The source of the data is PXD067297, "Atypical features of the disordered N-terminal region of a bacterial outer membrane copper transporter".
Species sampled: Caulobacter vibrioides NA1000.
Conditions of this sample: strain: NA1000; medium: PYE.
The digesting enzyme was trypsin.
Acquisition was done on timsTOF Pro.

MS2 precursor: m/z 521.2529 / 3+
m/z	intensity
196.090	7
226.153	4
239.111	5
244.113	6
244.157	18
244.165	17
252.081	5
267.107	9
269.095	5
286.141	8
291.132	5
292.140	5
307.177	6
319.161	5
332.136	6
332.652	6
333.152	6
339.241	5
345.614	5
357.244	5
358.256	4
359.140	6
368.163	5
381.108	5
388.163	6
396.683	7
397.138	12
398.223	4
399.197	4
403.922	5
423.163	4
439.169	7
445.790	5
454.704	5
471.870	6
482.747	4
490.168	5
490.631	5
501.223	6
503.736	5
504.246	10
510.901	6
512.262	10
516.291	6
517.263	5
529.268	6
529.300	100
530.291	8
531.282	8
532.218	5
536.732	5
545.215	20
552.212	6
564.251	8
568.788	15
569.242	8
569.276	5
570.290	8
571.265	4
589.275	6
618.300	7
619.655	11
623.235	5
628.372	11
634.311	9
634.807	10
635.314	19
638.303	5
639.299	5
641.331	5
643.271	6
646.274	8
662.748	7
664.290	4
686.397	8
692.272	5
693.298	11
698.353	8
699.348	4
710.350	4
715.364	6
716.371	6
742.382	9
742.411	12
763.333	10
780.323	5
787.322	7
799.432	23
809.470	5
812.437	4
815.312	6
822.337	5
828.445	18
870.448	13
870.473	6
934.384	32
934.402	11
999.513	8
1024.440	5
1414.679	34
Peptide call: FFMHEAGGGVGDLPK
Chance of being right: 99%
Elemental formula: C71H104N18O20S
Explained intensity: 36%
Backbone bonds with an ion: 11 of 14
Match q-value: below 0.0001
Order not shown by the fragments: G11-D12, P14-K15
Peak assignments: 529.300 (y5) | 1414.679 (y14) | 934.384 (b9) | 799.432 (y9) | 244.165 (y2) | 568.788 (y12++) | 742.411 (y8) | 628.372 (y6) | 763.333 (b6) | 634.807 (y13++ isotope) | 634.311 (y13++) | 286.141 (int(GDL)) | 999.513 (y11) | 870.473 (y10) | 339.241 (y3-H2O) | 357.244 (y3) | 536.732 (b11-H2O++)